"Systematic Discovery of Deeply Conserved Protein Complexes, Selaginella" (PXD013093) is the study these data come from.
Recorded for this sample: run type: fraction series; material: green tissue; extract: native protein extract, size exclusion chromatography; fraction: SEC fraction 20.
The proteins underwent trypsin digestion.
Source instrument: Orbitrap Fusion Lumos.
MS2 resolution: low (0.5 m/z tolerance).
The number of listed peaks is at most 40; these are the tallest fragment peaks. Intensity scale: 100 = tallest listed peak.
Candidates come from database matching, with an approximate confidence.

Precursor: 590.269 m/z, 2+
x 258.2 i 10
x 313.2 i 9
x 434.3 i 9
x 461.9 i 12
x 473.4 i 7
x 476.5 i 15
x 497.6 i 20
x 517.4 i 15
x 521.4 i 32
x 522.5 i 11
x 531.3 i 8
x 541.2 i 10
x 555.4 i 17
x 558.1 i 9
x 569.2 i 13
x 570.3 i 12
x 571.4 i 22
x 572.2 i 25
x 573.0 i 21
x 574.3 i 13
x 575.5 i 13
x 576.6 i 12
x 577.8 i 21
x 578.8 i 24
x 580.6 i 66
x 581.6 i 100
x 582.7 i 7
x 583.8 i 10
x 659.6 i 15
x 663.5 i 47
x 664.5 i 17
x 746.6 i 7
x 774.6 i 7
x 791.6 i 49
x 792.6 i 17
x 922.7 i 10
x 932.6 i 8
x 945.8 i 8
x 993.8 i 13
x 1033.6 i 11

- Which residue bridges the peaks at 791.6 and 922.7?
  They sit 131.1 apart, and that matches methionine (M) (residue mass 131.0).

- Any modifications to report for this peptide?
  No, there is none to report.

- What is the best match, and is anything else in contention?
  GEAMQAASDATK
Confidence in the match: high

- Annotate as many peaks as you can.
  258.2  b3
434.3  y4
461.9  y9²⁺
497.6  y10²⁺
517.4  b5
521.4  y5
522.5  y5 13C
571.4  b6-NH3
581.6  precursor-H2O²⁺
659.6  b7
663.5  y7
664.5  y7 13C
746.6  b8
774.6  y8-NH3
791.6  y8
792.6  y8 13C
922.7  y9
932.6  b10
1033.6  b11